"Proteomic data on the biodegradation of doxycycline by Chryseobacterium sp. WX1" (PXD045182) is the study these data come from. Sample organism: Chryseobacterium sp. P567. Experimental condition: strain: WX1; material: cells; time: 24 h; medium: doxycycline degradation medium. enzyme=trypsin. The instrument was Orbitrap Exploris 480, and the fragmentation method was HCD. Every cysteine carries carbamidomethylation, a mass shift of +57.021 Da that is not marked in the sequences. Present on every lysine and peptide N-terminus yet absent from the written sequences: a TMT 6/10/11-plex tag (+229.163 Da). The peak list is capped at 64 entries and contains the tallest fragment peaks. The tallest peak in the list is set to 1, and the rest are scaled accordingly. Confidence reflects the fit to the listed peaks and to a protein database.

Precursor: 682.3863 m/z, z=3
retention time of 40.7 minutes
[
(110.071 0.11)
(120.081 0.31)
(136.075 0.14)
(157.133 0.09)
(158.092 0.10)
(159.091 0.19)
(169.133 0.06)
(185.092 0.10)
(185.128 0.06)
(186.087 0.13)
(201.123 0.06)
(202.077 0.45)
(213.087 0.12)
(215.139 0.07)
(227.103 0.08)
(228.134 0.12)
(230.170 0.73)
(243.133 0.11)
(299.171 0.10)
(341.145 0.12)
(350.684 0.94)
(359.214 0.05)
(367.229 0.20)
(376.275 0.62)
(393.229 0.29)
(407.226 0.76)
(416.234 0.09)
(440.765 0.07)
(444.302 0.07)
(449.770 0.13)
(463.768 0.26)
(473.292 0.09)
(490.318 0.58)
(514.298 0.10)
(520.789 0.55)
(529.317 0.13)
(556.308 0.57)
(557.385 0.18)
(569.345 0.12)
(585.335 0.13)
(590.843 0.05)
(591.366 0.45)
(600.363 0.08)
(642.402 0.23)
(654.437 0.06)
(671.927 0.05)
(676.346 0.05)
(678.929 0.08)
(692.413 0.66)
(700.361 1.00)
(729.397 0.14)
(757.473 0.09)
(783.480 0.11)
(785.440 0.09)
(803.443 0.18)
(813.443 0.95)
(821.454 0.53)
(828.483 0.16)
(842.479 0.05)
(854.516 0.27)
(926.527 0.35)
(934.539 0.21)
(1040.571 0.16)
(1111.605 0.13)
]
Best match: HFADLINALETTNK
Conf.: 0.99
Modifications: only the fixed ones; Elemental formula: C86[13C]8H151N21[15N]2O27; Monoisotopic mass: 2044.1359 Da; Error: +0.6 ppm; Bond coverage: 13 of 13; Source protein: DNA ligase (ATP) (AOB46_12035, A0A0N0ZVJ5); Order not fixed by the main ion series: none
Labelled peaks: 110.071 H immonium | 120.081 F immonium | 157.133 internal-AL-CO | 158.092 internal-NA-CO | 185.128 internal-AL | 186.087 internal-NA | 215.139 internal-LE-CO | 228.134 internal-IN | 230.170 tag ion | 243.133 internal-LE | 299.171 internal-INA | 350.684 b4 2+ | 367.229 b1 | 376.275 y1 | 407.226 b5 2+ | 463.768 b6 2+ | 473.292 y2-NH3 | 490.318 y2 | 514.298 b2 | 520.789 b7 2+ | 556.308 b8 2+ | 585.335 b3 | 591.366 y3 | 692.413 y4 | 700.361 b4 | 803.443 y5-H2O | 813.443 b5 | 821.454 y5 | 926.527 b6 | 934.539 y6 | 1040.571 b7 | 1111.605 b8